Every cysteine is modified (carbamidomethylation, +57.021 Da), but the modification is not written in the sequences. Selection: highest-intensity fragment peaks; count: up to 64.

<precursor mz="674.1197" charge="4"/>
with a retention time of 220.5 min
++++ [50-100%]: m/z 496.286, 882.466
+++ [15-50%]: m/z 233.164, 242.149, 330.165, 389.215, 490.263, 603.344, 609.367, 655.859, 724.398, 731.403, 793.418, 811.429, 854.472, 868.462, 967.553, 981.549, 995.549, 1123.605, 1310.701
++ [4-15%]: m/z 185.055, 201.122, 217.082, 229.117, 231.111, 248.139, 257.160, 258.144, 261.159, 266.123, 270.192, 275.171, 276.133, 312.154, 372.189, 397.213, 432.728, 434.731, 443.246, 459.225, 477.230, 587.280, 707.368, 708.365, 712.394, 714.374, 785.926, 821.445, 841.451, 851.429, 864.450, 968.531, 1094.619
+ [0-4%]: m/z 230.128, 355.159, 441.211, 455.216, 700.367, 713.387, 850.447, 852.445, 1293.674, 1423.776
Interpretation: RLPEIDSALQFISEIIHQLTNQK
P(correct): 99%
Alternative assignments: nothing close
PTMs: none
Formula: C120H197N33O37
Share of listed intensity explained: 92%
Backbone bonds with an ion: 18 of 22
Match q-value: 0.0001
Stretches of unproven order: R1-L2, P3-E4, S13-E14, Q22-K23
Peak assignments: b8 = 882.47 | b4 = 496.29 | b6 = 724.40 | y7 = 868.46 | a8 = 854.47 | b7-H2O = 793.42 | b7 = 811.43 | y8 = 981.55 | internal FI-CO = 233.16 | b9 = 995.55 | a9 = 967.55 | y11 = 1310.70 | internal ISE = 330.17 | y5 = 603.34 | b5 = 609.37 | y4 = 490.26 | y6 = 731.40 | internal LQ = 242.15 | y3 = 389.22 | y11++ = 655.86 | b10 = 1123.61 | internal SE = 217.08 | b2 = 270.19 | internal QF-CO = 248.14 | b8-H2O = 864.45 | y14-NH3++ = 841.45 | y3-NH3 = 372.19 | y13++ = 785.93 | internal ISE-H2O = 312.15 | y9 = 1094.62 | internal FI = 261.16 | y2-NH3 = 258.14 | y6-NH3 = 714.37 | internal QF = 276.13 | internal HQ = 266.12 | y12++ = 712.39 | y7-NH3 = 851.43 | y7++ = 434.73 | internal FISE = 477.23 | b8-H2O++ = 432.73 | internal ISEI = 443.25 | y2-H2O = 257.16 | internal IS = 201.12 | b7-H2O++ = 397.21 | internal ID = 229.12 | y2 = 275.17 | b6-NH3 = 707.37 | y12 = 1423.78 | y7-H2O = 850.45 | internal PEID = 455.22 | y6-H2O = 713.39 | y11-NH3 = 1293.67

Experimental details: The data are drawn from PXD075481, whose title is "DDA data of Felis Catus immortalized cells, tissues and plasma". Organism(s): Felis catus. Protein cleavage by trypsin. The peptide ions were fragmented by HCD; the mass spectrometer was Q Exactive HF.